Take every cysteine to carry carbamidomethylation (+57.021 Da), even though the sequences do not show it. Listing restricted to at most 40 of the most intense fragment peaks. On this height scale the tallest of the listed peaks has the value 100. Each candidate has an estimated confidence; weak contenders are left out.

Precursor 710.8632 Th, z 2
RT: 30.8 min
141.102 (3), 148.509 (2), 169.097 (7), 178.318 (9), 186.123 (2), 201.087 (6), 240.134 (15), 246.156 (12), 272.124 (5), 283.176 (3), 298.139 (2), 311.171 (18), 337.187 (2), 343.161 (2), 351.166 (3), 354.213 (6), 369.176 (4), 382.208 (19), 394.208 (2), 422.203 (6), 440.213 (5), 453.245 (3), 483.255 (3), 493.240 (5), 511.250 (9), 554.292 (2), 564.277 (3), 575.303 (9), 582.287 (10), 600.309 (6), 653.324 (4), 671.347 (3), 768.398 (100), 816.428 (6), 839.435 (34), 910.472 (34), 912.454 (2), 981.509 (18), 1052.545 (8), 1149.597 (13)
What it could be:
#1 EAAPAAAAPAPAADAR, probability 0.99
Precursor mass error: +0.8 ppm
Share of listed intensity explained: 91%
Cleavages seen: 10 of 15
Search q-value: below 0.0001
Labelled peaks:
- y2, 246.156
- y6, 600.309
- y7, 671.347
- y8, 768.398
- y9, 839.435
- y10, 910.472
- y11, 981.509
- y12, 1052.545
- y13, 1149.597
- y13(2+), 575.303
- b2, 201.087
- b3, 272.124
- b4, 369.176
- b5, 440.213
- b6, 511.250
- b7, 582.287
- b8, 653.324
- b4-18, 351.166
- b5-18, 422.203
- b6-18, 493.240
- b7-18, 564.277
- a6, 483.255
- a7, 554.292
- internal AP-28, 141.102
- internal AP, 169.097
- internal AAP, 240.134
- internal AAPA, 311.171
- internal APAP, 337.187
- internal PAAAA, 382.208

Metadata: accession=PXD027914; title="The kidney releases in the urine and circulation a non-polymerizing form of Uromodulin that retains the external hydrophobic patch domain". Experimental condition: organism: Homo sapiens; method: Orbitrap Fusion Lumos, trypsin digest, EThcD. The digesting enzyme was trypsin. For these spectra the fragmentation method was HCD.